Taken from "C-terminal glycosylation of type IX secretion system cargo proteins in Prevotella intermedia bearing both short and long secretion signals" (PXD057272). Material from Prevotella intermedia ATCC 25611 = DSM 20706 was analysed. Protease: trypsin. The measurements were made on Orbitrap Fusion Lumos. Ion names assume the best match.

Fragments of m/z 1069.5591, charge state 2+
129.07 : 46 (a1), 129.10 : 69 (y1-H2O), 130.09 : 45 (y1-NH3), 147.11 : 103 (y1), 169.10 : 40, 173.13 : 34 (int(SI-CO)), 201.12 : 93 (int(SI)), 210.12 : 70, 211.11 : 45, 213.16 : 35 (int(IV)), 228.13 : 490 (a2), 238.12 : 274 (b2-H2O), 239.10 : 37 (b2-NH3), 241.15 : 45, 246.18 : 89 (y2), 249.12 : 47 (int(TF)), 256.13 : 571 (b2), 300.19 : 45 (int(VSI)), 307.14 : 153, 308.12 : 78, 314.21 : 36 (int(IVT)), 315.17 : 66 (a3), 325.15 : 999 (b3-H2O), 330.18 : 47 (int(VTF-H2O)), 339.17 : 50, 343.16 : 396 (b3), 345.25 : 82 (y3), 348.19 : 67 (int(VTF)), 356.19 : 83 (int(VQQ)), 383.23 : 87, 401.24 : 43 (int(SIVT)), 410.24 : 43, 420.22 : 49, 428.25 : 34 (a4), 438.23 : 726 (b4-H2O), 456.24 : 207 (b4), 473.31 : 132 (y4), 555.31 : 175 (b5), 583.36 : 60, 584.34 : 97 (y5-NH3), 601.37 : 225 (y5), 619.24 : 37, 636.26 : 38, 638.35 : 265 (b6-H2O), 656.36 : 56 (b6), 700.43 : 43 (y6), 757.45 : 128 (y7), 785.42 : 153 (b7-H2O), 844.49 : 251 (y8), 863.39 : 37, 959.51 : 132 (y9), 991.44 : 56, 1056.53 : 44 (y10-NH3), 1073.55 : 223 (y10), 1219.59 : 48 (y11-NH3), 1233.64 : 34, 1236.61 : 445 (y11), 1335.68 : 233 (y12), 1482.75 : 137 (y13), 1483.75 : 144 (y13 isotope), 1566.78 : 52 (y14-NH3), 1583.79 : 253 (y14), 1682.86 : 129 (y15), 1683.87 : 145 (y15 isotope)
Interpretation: (+42.01)-NVSIVTFVYNDSGVQQVVK (prob. 0.90)
Modified residues: acetylation on the N-terminus
Molecular formula: C96H152N24O31
Monoisotopic mass: 2137.1055 Da
Precursor error: -0.9 ppm
Cleavages seen: 17 of 18
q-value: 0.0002
Observed mass: 2137.104 Da
Order not fixed by the main ion series: N1-V2